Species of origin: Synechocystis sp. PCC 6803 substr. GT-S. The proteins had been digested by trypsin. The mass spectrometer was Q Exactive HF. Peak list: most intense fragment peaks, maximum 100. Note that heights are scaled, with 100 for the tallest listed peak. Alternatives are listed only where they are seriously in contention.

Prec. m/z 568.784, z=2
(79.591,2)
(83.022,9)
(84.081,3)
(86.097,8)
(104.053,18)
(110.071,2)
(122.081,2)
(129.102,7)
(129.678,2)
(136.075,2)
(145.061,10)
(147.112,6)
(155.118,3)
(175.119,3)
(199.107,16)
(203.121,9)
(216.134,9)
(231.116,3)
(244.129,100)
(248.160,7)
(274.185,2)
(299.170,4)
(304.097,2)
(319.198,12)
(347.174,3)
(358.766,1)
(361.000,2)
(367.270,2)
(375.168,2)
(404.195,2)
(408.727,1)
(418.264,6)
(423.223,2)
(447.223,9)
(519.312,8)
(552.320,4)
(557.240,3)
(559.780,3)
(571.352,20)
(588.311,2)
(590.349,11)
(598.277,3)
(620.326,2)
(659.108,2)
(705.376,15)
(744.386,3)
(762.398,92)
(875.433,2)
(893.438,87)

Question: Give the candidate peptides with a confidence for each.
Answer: SGVMGDATVATK, 0.99

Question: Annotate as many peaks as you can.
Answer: {"147.112": "y1", "248.160": "y2", "319.198": "y3", "418.264": "y4", "519.312": "y5", "590.349": "y6", "705.376": "y7", "762.398": "y8", "893.438": "y9", "447.223": "y9++", "145.061": "b2", "244.129": "b3", "375.168": "b4", "129.102": "y1-H2O", "744.386": "y8-H2O", "875.433": "y9-H2O", "216.134": "a3", "347.174": "a4", "559.780": "prec-H2O++", "203.121": "internal VM-CO", "231.116": "internal VM", "304.097": "internal MGD", "84.081": "immonium K-NH3", "104.053": "immonium M"}